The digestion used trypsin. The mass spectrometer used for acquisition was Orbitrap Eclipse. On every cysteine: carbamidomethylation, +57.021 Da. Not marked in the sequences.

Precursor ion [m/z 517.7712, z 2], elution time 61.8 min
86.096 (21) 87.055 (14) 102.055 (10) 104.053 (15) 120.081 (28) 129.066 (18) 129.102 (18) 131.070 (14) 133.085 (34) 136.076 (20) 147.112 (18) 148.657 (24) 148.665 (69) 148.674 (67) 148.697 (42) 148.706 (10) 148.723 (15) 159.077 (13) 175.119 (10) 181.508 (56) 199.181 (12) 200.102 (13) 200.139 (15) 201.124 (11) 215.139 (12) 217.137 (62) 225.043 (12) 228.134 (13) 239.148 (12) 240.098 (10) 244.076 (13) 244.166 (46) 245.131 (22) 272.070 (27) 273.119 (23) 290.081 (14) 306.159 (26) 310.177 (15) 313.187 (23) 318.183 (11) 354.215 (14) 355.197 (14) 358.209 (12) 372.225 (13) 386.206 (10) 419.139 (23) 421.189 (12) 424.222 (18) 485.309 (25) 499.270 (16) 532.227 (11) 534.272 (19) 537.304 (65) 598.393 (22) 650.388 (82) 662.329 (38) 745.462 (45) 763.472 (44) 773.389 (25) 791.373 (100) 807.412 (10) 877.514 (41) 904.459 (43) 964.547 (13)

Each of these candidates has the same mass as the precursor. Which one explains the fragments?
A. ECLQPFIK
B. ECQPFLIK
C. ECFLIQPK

Answer: C
Matched b and y ions stand at 3 for A, 3 for B and 8 for C.

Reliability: near certain, 99%
Matched peaks: 147.112 -> y1 | 244.166 -> y2 | 372.225 -> y3 | 485.309 -> y4 | 598.393 -> y5 | 745.462 -> y6 | 290.081 -> b2 | 791.373 -> b6 | 129.102 -> y1-H2O | 354.215 -> y3-H2O | 355.197 -> y3-NH3 | 272.070 -> b2-H2O | 419.139 -> b3-H2O | 532.227 -> b4-H2O | 102.055 -> a1 | 421.189 -> internal CFL | 534.272 -> internal CFLI | 86.096 -> imm(L/I) | 120.081 -> imm(F)
Probable co-eluting peptide: ASNLLLNYK [z=2] - 159.077 -> b2 | 273.119 -> b3 | 310.177 -> y2 | 386.206 -> b4 | 424.222 -> y3 | 537.304 -> y4 | 650.388 -> y5 | 763.472 -> y6 | 877.514 -> y7 | 964.547 -> y8